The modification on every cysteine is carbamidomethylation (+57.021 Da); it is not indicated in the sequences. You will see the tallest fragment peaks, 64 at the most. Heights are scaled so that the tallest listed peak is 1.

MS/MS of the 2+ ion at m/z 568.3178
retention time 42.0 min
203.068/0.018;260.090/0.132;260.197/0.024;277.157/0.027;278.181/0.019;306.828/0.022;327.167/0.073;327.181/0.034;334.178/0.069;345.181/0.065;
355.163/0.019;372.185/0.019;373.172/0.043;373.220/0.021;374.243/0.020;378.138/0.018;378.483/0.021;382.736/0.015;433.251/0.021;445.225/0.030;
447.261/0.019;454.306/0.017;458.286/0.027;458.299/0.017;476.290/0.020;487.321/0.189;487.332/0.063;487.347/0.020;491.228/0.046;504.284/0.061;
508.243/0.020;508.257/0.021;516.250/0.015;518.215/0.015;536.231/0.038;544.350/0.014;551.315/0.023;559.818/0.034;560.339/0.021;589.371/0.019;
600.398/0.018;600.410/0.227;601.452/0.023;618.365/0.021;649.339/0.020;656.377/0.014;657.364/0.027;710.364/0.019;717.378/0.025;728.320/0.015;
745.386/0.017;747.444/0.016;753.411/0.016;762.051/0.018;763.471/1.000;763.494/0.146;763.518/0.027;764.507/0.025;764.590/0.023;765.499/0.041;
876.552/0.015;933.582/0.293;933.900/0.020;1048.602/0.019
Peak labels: 260.197 [y2 +LK], 374.243 [y3 +N], 487.321 [y4 +I], 600.410 [y5 +I], 763.471 [y6 +Y], 876.552 [y7 +I], 933.582 [y8 +G], 1048.602 [y9 +D], 203.068 [b2 +SD], 260.090 [b3 +G], 373.172 [b4 +I], 536.231 [b5 +Y], 355.163 [b4-18], 518.215 [b5-18], 508.243 [a5], 559.818 [precursor-17^2+], 277.157 [IY internal], 334.178 [GIY internal], 447.261 [GIYI internal], 454.306 [IINL internal], 504.284 [YIIN internal]
Likeliest peptide: SDGIYIINLK - near certain
Modified residues: none; Theoretical neutral mass: 1134.6285 Da; Mass error: -6.5 ppm; Share of listed intensity explained: 66%; Backbone bonds with an ion: 8 of 9; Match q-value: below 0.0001; Neutral mass: 1134.621 Da; Order not shown by the fragments: L9-K10

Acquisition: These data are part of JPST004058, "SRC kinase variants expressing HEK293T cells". The specimen is from Homo sapiens. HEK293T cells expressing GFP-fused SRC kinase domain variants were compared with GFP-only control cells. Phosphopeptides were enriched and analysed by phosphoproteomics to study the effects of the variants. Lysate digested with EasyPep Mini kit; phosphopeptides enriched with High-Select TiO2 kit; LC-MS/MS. Sample conditions: strain: HEK293T; material: cell lysate; extract: TiO2 phosphopeptide enrichment. Digest: trypsin.